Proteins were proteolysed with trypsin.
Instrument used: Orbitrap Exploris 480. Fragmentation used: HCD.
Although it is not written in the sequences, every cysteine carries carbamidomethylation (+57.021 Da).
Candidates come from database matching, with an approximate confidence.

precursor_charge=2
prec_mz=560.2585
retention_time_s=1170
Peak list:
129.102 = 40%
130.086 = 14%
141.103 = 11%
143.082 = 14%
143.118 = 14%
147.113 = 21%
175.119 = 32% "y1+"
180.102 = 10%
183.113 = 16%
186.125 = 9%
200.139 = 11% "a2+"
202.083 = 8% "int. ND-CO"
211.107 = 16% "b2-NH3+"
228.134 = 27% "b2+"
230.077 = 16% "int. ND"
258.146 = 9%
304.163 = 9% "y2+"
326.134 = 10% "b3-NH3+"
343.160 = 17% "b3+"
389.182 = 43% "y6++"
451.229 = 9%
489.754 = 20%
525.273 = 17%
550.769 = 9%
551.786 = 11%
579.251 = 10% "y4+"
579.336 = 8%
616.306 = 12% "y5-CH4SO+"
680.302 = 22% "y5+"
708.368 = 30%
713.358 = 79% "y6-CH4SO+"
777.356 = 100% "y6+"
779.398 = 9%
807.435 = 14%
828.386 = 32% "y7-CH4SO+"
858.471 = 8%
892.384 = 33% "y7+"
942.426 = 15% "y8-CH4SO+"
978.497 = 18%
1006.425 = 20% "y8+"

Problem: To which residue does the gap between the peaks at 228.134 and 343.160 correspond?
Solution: Gap of 115.026 observed, consistent with residue mass 115.027 for aspartate (D).

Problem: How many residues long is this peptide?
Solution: Peptide length = 9 residues.

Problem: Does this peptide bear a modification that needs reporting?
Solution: Yes, specifically oxidation on M7.

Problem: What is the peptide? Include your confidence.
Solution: INDPTQM[Oxidation]ER 0.99